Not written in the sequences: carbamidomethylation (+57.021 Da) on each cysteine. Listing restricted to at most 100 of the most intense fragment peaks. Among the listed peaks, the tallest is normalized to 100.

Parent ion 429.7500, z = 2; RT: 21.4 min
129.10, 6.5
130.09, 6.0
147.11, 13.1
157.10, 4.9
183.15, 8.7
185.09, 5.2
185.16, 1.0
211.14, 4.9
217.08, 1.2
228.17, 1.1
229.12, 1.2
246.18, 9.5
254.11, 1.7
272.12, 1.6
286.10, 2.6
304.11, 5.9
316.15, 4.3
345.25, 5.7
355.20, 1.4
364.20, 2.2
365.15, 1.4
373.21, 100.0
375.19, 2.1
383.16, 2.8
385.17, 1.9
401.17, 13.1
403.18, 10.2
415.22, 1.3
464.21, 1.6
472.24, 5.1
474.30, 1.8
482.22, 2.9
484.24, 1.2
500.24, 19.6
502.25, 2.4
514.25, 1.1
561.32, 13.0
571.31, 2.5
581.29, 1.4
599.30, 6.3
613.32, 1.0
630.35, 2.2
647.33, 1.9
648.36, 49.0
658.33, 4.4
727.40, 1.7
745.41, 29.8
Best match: LPSSEVVK (confident)
Mods: none
Monoisotopic mass: 857.4858 Da
Bonds covered: 6 of 7
Observed mass: 857.485 Da
Marked peaks: y1-H2O at 129.10; y1-NH3 at 130.09; y1 at 147.11; int PS-CO at 157.10; a2 at 183.15; int PS at 185.09; b2 at 211.14; int SE at 217.08; y2-H2O at 228.17; int EV at 229.12; y2 at 246.18; int PSS-H2O at 254.11; int PSS at 272.12; int SSE-H2O at 286.10; int SSE at 304.11; int SEV at 316.15; y3 at 345.25; y7-H2O++ at 364.20; y7++ at 373.21; int PSSE at 401.17; int SSEV at 403.18; int SEVV at 415.22; int PSSEV at 500.24; b5 at 514.25; y5 at 561.32; int PSSEVV at 599.30; b6 at 613.32; y6-H2O at 630.35; y6 at 648.36; y7-H2O at 727.40; y7 at 745.41

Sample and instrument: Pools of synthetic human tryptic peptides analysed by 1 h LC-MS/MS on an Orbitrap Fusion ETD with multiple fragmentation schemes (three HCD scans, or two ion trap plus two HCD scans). Sample conditions: run type: standard. Fragmented by HCD. The peptides are synthetic standards.